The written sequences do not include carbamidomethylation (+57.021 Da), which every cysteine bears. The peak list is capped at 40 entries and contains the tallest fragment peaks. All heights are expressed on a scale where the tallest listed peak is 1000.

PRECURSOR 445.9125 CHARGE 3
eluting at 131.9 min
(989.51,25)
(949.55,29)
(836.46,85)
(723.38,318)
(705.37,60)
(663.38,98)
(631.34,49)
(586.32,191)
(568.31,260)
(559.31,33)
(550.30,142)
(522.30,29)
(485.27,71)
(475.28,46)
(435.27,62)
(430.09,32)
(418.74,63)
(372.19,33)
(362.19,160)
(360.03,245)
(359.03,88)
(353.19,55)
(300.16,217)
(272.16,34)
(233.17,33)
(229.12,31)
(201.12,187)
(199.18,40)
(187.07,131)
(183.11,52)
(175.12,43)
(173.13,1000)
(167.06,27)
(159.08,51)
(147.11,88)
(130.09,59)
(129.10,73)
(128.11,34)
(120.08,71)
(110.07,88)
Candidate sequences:
* SLGELIHTLN(-17.03)GAK: likely
Neutral mass: 1334.716 Da
Ions assigned:
* 110.07 = imm H
* 129.10 = y1-18
* 130.09 = y1-17
* 147.11 = y1
* 159.08 = internal GE-28
* 173.13 = a2
* 183.11 = b2-18
* 187.07 = internal GE
* 201.12 = b2
* 300.16 = internal LGE
* 353.19 = y7-18^2
* 362.19 = y7^2
* 372.19 = y4
* 418.74 = y8^2
* 475.28 = y9^2
* 485.27 = y5
* 568.31 = y11^2
* 586.32 = y6
* 705.37 = y7-18
* 723.38 = y7
* 836.46 = y8
* 949.55 = y9

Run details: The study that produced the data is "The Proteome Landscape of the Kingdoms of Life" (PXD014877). Sample details: organism: Gallus gallus; fraction: high-pH fraction 7. Proteins were proteolysed with trypsin. For these measurements the instrument was Q Exactive and fragmentation was done by HCD.